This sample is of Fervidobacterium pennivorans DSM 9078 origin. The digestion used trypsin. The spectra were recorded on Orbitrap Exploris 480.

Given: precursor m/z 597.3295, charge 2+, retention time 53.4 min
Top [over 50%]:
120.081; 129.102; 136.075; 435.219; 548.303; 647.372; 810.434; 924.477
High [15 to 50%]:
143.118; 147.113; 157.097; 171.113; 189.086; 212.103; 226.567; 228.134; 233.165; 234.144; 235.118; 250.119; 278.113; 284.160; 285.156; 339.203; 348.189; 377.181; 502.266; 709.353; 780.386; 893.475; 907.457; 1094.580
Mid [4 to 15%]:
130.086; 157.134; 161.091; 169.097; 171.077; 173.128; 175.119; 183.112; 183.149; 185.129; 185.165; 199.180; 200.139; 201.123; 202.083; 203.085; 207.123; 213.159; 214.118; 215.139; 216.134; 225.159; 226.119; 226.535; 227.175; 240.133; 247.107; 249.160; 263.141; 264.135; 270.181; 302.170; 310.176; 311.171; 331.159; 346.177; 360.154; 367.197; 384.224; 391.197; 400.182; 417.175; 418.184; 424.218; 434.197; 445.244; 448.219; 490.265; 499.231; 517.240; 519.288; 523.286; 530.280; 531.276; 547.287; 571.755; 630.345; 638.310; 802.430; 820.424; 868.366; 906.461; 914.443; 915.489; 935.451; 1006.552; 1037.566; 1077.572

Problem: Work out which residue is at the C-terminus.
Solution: Lysine, written K.

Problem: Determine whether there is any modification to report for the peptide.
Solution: No modifications to list.

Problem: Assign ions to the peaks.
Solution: 147.113 = y1 +K | 234.144 = y2 +S | 348.189 = y3 +N | 435.219 = y4 +S | 548.303 = y5 +L | 647.372 = y6 +V | 810.434 = y7 +Y | 924.477 = y8 +N | 1037.566 = y9 +I | 519.288 = y9^2+ | 1094.580 = y10 +G | 157.097 = b2 +VG | 270.181 = b3 +I | 384.224 = b4 +N | 547.287 = b5 +Y | 130.086 = y1-17 | 216.134 = y2-18 | 331.159 = y3-17 | 531.276 = y5-17 | 630.345 = y6-17 | 906.461 = y8-18 | 907.457 = y8-17 | 367.197 = b4-17 | 129.102 = a2 | 143.118 = internal-GI-28 | 171.113 = internal-GI | 173.128 = internal-LS-28 | 183.112 = internal-LS-18 | 185.165 = internal-VL-28 | 200.139 = internal-IN-28 | 201.123 = internal-LS | 202.083 = internal-SN | 213.159 = internal-VL | 228.134 = internal-IN | 250.119 = internal-NY-28 | 263.141 = internal-YV | 278.113 = internal-NY | 285.156 = internal-GIN | 377.181 = internal-NYV | 391.197 = internal-INY | 448.219 = internal-GINY | 490.265 = internal-INYV | 136.075 = Y immonium

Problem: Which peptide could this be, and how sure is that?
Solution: VGINYVLSNSK
Probability correct: 0.99
Likely interfering peptide: TSLLAADVNYK/2 at m/z 597.82, with 189.086 = b2 | 302.170 = b3 | 310.176 = y2 | 424.218 = y3 | 523.286 = y4 | 638.310 = y5 | 709.353 = y6 | 780.386 = y7 | 893.475 = y8 | 1006.552 = y9